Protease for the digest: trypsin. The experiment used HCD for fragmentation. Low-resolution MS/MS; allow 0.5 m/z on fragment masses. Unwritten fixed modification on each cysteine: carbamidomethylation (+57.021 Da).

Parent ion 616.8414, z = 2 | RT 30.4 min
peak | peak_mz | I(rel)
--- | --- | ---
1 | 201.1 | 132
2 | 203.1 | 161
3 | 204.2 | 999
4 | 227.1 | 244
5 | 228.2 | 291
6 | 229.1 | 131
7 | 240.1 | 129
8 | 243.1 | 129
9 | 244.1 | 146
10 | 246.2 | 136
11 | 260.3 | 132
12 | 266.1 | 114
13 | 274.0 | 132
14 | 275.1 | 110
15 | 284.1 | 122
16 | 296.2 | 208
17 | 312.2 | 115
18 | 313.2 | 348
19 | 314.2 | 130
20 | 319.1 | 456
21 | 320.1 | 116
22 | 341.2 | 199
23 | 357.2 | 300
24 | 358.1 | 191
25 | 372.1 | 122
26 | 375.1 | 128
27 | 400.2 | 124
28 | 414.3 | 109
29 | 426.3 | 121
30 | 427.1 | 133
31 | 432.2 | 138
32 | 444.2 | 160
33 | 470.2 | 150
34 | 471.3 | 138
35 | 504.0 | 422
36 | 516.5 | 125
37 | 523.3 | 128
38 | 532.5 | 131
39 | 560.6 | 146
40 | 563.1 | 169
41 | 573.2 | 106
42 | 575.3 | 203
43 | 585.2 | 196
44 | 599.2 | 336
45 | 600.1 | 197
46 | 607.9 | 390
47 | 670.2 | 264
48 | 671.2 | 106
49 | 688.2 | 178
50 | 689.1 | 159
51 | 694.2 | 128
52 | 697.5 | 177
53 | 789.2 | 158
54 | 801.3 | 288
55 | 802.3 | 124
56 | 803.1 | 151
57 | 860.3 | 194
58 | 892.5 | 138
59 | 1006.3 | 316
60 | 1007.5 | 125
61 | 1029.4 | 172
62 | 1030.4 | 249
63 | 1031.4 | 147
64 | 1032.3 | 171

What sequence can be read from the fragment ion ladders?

The precursor has m/z 616.8414 and charge 2+, which gives a neutral mass of 1231.668 Da.

For the y series, read from the C-terminus and start from water plus a proton (19.018):
y2 204.2: +185.2 = a gap, perhaps A + N, or G + K/Q
y3 319.1: +114.9 = D
y4 432.2: +113.1 = L/I
y5 563.1: +130.9 = M
y6 694.2: +131.1 = M
y ion 892.5: +198.3 = a gap, perhaps P + T, or V + V
y ion 1006.3: +113.8 = N
Gap from the last y ion to MH+: 226.4 = a gap, perhaps E + P, or L/I + L/I

b ladder from the N-terminus, baseline proton = 1.007:
b2 227.1: +226.1 = a gap, perhaps E + P, or L/I + L/I
b3 341.2: +114.1 = N
b ion 670.2: +329.0 = a gap that this step does not resolve
b ion 801.3: +131.1 = M
b ion 1029.4: +228.1 = a gap, perhaps D + L/I, or E + V, or M + P, or N + N
Delta (MH+ - H2O - last b): 185.3 = a gap, perhaps A + N, or G + K/Q

These singly charged ions give only part of the sequence: [226.1]N[198.3]MMLD[185.2]. Read L as L or I.

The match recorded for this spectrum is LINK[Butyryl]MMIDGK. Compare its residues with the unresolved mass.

226.1: LI, 226.168 by calculation
198.3: K[Butyryl], 198.137 by calculation
185.2: GK, 185.116 by calculation
Peptide mass: 1231.667 Da (calculated).

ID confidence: probable, 90%
Peak annotations:
204.2  y2
227.1  b2
313.2  a3
319.1  y3
341.2  b3
432.2  y4
504.0  y8++
563.1  y5
607.9  prec-H2O++
670.2  b5
671.2  b5 iso1
694.2  y6
801.3  b6
802.3  b6 iso1
892.5  y7
1006.3  y8
1007.5  y8 iso1
1029.4  b8